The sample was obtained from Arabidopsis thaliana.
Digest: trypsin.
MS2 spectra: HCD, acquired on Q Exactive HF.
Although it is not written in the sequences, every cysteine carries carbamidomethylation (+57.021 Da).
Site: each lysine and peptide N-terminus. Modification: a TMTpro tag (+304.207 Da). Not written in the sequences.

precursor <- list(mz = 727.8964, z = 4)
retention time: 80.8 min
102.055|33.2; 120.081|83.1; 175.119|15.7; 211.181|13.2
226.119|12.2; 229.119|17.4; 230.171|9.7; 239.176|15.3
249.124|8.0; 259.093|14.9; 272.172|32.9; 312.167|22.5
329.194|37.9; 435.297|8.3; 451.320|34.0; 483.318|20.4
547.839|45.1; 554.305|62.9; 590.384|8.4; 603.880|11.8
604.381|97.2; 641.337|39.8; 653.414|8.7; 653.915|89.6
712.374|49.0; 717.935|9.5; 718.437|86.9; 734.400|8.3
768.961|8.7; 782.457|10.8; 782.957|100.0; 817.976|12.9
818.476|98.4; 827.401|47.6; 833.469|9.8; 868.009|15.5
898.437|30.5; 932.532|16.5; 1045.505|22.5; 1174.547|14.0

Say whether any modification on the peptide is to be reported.
No, nothing to report.

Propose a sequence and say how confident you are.
1) KIDELVEEAVEFADASPQPGR - 99%

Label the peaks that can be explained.
175.119: y1 +R; 329.194: y3 +PG; 554.305: y5 +PQ; 641.337: y6 +S; 712.374: y7 +A; 827.401: y8 +D; 898.437: y9 +A; 1045.505: y10 +F; 1174.547: y11 +E; 483.318: b3²⁺ +KID; 547.839: b4²⁺ +E; 604.381: b5²⁺ +L; 653.915: b6²⁺ +V; 718.437: b7²⁺ +E; 782.957: b8²⁺ +E; 818.476: b9²⁺ +A; 868.009: b10²⁺ +V; 932.532: b11²⁺ +E; 312.167: y3-NH3; 226.119: PQ internal; 229.119: ID internal; 259.093: EE internal; 102.055: E immonium; 120.081: F immonium